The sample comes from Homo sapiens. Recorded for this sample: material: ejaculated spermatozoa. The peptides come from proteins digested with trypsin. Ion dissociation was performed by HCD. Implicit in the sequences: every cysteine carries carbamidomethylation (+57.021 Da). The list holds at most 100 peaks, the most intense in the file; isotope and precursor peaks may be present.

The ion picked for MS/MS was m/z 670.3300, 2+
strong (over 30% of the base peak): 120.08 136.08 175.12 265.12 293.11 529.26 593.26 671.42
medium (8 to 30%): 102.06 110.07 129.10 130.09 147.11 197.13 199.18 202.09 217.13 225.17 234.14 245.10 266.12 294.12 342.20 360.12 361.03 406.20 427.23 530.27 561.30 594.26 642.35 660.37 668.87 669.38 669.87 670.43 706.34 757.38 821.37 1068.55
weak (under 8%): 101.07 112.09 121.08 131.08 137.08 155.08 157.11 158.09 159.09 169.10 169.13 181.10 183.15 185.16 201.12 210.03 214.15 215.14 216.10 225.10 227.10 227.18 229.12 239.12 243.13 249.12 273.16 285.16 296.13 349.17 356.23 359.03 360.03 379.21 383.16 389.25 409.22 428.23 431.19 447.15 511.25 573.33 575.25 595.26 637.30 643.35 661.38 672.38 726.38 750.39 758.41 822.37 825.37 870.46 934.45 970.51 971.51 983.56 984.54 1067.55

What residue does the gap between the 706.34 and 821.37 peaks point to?
With a residue mass of 115.03, aspartate (D) matches the gap of 115.03.

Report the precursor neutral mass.
1338.645 Da. Working: subtract the proton mass 1.00728 from the m/z, then multiply by 2.

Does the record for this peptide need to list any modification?
Yes, list oxidation on M8.

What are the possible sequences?
YELIDIPM[Oxidation]DSK
P(correct): 90%
Other candidates: none close

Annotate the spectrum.
147.11 (y1); 234.14 (y2); 349.17 (y3); 593.26 (y5); 706.34 (y6); 821.37 (y7); 934.45 (y8); 293.11 (b2); 406.20 (b3); 129.10 (y1-H2O); 130.09 (y1-NH3); 529.26 (y5-CH4SO); 575.25 (y5-H2O); 642.35 (y6-CH4SO); 870.46 (y8-CH4SO); 265.12 (a2); 342.20 (internal LID); 360.12 (internal PM[Oxidation]D); 447.15 (internal PM[Oxidation]DS); 102.06 (imm(E)); 136.08 (imm(Y)); 137.08 (imm(Y) isotope); 266.12 (a2 isotope); 294.12 (b2 isotope); 530.27 (y5-CH4SO isotope); 594.26 (y5 isotope); 595.26 (y5 2nd isotope); 643.35 (y6-CH4SO isotope); 822.37 (y7 isotope)